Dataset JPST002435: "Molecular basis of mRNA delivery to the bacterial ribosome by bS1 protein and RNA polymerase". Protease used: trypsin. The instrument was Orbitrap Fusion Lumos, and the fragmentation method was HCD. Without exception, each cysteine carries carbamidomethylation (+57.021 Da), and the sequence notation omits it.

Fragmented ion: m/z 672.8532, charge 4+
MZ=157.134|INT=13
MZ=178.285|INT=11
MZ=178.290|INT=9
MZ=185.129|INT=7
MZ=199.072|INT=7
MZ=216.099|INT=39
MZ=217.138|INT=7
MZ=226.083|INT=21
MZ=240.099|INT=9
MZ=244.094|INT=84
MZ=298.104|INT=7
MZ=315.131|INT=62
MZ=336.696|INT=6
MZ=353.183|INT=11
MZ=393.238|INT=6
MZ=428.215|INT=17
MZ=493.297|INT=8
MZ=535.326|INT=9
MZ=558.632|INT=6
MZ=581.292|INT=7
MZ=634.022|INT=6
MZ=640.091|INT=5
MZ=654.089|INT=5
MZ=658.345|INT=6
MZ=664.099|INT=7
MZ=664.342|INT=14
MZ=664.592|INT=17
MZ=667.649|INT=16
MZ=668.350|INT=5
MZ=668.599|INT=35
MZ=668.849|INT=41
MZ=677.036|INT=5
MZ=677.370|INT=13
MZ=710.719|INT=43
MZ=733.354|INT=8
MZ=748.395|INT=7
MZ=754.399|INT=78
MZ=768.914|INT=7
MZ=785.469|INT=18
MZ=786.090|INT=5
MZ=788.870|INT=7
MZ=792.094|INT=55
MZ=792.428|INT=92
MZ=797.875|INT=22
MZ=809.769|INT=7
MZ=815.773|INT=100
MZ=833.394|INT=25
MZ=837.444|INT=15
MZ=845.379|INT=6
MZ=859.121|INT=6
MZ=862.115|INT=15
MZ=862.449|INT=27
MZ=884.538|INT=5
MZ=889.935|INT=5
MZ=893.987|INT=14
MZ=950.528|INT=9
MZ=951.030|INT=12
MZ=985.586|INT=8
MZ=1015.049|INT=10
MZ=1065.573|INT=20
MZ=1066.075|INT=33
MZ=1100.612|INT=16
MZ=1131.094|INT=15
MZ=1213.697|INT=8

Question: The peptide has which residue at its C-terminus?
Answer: It is lysine (K).

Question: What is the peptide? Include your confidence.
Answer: NEALMTEILHDHAIDTVIHFAGLK - 0.99

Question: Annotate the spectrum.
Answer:
157.134 → internal AL-CO
185.129 → internal AL
216.099 → a2
226.083 → b2-H2O
244.094 → b2
298.104 → b3-NH3
315.131 → b3
336.696 → y6++
393.238 → y7++
428.215 → b4
493.297 → y9++
535.326 → y5
558.632 → y15+++
634.022 → y17+++
668.350 → precursor-H2O++++
668.599 → precursor-NH3++++
668.849 → precursor-NH3++++ isotope
677.036 → y18+++
710.719 → y19+++
754.399 → y20+++
768.914 → y14++
785.469 → y7
792.094 → y21+++
792.428 → y21+++ isotope
815.773 → y22+++
837.444 → y15++
884.538 → y8
893.987 → y16++
950.528 → y17++
951.030 → y17++ isotope
985.586 → y9
1015.049 → y18++
1065.573 → y19++
1066.075 → y19++ isotope
1100.612 → y10
1131.094 → y20++
1213.697 → y11

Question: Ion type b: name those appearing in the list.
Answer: b2, b3 and b4.

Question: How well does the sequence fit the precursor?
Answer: Theoretical m/z 672.8508; mass error +3.6 ppm.

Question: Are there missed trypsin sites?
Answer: There are none.